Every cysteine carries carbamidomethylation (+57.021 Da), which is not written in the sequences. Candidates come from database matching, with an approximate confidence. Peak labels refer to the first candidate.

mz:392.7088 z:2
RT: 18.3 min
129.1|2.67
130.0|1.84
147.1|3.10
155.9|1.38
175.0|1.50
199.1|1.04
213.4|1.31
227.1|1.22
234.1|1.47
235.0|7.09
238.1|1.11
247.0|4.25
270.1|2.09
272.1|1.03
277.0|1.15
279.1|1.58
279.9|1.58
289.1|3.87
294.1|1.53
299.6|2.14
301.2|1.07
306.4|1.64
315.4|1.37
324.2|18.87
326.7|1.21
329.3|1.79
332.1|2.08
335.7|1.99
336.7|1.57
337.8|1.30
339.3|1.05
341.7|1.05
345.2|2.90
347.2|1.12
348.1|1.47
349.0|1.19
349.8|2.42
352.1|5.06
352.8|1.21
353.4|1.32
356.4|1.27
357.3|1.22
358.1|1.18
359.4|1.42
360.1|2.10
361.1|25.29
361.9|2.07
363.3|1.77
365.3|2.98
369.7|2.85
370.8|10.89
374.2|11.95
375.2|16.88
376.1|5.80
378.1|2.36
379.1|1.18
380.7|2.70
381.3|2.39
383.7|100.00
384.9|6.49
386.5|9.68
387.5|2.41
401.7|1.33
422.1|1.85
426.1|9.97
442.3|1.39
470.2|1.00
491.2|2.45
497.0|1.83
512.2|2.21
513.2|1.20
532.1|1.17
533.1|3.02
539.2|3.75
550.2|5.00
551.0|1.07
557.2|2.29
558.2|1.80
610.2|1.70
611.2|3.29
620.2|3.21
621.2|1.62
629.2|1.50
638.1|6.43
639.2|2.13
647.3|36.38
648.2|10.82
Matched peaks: y1 147.1; y5 550.2; y6 647.3; y6^2+ 324.2; b2 235.0; b5 491.2; b6 638.1; y1-H2O 129.1; b3-H2O 345.2; b6-H2O 620.2; precursor-H2O^2+ 383.7; y5 iso1 551.0; b6 iso1 639.2; y6 iso1 648.2
Potential peptides:
* HPQGAFK | near certain
Modifications: none; Formula: C36H53N11O9; Theoretical neutral mass: 783.4028 Da; Precursor mass error: +0.3 ppm; Backbone bonds with an ion: 4 of 6; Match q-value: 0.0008

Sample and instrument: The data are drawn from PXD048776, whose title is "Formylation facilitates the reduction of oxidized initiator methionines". Sample: Escherichia coli. Experimental condition: method: C18 nanoLC, Orbitrap Fusion Lumos, positive mode, DDA CID. Protein cleavage by trypsin. The spectra were recorded with CID fragmentation. MS2 resolution: low (0.5 m/z tolerance).